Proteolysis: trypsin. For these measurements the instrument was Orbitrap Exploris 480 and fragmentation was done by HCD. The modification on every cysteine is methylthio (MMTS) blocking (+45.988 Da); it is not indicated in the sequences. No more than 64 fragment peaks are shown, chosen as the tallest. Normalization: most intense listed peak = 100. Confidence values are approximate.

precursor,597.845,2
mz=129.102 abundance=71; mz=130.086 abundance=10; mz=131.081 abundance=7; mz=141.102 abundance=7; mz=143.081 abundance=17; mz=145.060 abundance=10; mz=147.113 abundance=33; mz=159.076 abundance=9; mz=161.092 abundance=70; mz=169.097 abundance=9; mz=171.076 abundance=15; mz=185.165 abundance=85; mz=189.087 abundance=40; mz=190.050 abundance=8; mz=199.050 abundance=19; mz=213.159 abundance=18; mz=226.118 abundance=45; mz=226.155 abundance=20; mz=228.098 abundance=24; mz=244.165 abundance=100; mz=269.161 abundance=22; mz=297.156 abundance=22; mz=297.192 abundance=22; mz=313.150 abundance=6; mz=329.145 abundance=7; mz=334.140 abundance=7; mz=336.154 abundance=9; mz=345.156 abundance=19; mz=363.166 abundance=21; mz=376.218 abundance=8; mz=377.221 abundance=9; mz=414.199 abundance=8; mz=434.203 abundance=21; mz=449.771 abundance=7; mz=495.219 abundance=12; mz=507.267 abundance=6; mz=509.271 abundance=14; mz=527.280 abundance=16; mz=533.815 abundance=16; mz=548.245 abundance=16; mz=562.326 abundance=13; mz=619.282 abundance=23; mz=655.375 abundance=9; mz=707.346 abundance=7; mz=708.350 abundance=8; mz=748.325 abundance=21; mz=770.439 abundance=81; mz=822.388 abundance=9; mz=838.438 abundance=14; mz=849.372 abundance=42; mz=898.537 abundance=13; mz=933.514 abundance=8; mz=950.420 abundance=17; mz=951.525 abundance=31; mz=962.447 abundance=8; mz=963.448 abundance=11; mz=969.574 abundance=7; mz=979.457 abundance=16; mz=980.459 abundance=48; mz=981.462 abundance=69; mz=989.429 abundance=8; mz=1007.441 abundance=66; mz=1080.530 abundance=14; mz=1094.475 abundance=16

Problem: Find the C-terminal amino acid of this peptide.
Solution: K = lysine.

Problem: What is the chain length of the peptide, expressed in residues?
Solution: Length: 12 residues.

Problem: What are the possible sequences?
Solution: AGPAKPQSTLPK (prob. 99%)

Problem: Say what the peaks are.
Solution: y_1-H2O 129.102, y_1-NH3 130.086, y_1 147.113, b_3 226.118, y_2-H2O 226.155, y_2 244.165, a_4 269.161, b_4 297.156, int(PAK) 297.192, int(PQS) 313.150, int(PQST) 414.199, y_8 2+ 449.771, int(PQSTL) 527.280, y_10 2+ 533.815, y_11 2+ 562.326, y_6-H2O 655.375, y_7 770.439, b_9 838.438, y_8 898.537, b_10-H2O 933.514, b_10 951.525, y_9 969.574

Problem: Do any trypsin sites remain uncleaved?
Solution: None.

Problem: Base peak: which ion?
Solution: m/z 244.165 represents y_2, namely the last 2 residues (PK), charge 1+.

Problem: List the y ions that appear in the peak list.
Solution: y1, y2, y7, y8, y9, y10 and y11.

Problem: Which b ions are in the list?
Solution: b3, b4, b9 and b10.